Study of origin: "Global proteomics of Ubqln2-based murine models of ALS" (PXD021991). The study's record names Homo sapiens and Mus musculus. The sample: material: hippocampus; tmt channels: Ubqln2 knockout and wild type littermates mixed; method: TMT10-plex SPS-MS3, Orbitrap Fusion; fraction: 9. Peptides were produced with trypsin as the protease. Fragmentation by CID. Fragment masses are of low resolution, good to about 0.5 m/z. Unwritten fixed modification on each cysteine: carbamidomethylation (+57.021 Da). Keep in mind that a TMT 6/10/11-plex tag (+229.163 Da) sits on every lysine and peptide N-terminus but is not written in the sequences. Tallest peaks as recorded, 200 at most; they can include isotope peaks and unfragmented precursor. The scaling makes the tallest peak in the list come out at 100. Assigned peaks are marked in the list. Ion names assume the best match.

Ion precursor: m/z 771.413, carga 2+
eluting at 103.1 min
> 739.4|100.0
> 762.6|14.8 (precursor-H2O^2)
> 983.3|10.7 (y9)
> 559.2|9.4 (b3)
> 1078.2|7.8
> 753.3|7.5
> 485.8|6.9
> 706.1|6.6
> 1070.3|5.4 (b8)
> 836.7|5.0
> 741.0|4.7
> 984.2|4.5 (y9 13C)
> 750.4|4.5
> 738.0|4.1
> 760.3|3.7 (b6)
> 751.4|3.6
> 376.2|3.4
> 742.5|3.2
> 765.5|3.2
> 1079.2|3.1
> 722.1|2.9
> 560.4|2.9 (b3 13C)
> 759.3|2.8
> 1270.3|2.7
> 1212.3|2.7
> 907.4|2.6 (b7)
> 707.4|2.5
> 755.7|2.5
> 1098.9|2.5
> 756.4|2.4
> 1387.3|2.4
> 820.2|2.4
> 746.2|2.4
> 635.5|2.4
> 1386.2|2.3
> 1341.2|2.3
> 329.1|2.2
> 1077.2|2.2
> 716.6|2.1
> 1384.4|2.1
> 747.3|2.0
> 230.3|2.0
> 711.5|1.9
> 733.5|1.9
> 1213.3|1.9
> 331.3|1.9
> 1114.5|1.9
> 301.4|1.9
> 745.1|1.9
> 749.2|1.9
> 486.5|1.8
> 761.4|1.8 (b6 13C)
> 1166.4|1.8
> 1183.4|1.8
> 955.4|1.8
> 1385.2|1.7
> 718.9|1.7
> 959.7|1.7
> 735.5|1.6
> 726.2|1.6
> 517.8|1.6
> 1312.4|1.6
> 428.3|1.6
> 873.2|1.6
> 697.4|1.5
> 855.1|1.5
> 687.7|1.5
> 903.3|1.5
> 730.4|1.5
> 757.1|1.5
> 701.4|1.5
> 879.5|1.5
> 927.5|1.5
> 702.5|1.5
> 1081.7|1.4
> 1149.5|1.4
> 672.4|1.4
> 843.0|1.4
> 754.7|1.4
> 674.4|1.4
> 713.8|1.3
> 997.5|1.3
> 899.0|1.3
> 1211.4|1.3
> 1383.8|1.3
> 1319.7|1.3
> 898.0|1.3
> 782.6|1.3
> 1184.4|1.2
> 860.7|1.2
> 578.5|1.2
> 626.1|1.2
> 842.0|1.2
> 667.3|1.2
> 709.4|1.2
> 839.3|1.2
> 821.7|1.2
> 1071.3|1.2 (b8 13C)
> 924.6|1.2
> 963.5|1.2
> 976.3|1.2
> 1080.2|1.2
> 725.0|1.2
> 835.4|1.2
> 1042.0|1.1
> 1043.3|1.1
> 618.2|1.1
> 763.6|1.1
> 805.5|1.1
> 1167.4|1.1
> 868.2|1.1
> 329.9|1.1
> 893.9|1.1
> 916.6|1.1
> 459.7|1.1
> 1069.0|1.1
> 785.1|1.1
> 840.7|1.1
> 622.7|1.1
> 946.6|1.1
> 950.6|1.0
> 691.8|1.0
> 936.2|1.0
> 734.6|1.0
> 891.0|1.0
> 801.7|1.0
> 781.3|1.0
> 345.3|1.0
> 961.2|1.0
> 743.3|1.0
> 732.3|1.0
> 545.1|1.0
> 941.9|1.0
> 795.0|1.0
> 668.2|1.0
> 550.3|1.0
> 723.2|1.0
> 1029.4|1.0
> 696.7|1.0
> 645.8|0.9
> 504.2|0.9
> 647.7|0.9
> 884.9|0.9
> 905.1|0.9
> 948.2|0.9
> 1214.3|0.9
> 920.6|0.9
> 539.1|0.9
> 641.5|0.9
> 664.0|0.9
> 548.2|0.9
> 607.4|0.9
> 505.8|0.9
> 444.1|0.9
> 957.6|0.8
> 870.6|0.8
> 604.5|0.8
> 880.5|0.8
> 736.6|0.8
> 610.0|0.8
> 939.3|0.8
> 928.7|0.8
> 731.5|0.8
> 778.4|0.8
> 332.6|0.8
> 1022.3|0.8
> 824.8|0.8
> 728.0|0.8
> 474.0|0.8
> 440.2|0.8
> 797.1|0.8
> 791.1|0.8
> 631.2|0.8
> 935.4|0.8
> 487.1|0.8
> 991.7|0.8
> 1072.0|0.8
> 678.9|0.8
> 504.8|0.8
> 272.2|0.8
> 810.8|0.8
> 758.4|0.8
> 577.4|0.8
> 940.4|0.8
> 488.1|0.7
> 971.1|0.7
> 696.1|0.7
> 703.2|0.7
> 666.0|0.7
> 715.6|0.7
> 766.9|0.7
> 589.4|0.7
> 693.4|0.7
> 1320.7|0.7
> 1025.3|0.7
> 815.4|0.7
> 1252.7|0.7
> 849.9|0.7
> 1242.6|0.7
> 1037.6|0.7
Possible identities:
  TLDSGGFYISPR (prob. 0.99)
PTMs: only the fixed ones
Theoretical neutral mass: 1540.8088 Da
Cleavages seen: 4 of 11
Species: Mus musculus
Residues whose order the peaks leave open: T1-D3, S4-G6, I9-R12